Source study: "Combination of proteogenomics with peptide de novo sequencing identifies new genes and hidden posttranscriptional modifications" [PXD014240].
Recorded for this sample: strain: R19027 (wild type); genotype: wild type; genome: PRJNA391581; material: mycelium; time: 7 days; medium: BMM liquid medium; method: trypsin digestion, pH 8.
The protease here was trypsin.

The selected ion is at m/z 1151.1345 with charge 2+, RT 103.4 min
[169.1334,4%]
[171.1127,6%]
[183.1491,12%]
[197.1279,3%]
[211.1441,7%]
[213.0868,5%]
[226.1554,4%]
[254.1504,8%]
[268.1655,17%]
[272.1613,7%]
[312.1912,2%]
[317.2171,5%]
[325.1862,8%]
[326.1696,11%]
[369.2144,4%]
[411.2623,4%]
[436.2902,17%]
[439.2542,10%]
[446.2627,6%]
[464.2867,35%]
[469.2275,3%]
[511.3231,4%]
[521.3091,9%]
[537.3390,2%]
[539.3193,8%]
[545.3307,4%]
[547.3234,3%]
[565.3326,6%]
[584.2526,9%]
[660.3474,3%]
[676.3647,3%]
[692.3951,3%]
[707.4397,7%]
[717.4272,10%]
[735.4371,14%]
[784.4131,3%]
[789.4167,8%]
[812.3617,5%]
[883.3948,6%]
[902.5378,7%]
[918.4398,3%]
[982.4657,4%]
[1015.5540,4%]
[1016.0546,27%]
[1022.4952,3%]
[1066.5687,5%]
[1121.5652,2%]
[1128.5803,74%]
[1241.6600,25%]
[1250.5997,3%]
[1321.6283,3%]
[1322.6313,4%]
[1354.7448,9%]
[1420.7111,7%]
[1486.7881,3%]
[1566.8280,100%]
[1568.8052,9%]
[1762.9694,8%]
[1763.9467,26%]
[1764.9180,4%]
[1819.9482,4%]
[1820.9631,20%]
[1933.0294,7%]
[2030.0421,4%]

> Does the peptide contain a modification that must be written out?
No modifications to list.

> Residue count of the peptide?
Residue count: 22.

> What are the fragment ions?
317.2171 [y3]; 446.2627 [y4]; 545.3307 [y5]; 660.3474 [y6]; 918.4398 [y8]; 1128.5803 [y10]; 1241.6600 [y11]; 1354.7448 [y12]; 1566.8280 [y14]; 1762.9694 [y16]; 1819.9482 [y17]; 1933.0294 [y18]; 1015.5540 [y19++]; 171.1127 [b2]; 272.1613 [b3]; 369.2144 [b4]; 539.3193 [b6]; 735.4371 [b8]; 254.1504 [b3-H2O]; 464.2867 [b5-H2O]; 521.3091 [b6-H2O]; 717.4272 [b8-H2O]; 511.3231 [a6]; 707.4397 [a8]; 169.1334 [PV-CO internal]; 183.1491 [PL-CO internal]; 197.1279 [PV internal]; 211.1441 [PL internal]; 213.0868 [PD internal]; 268.1655 [PLG internal]; 312.1912 [ITP internal]; 326.1696 [PDI internal]; 439.2542 [PDIL internal]; 469.2275 [PLEE internal]; 584.2526 [PLEED internal]

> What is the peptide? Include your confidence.
1) GITPLGPVPDILPLEEDVEAVK	0.99

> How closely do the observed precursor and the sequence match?
theoretical_mz=1151.1330; error=+1.3 ppm.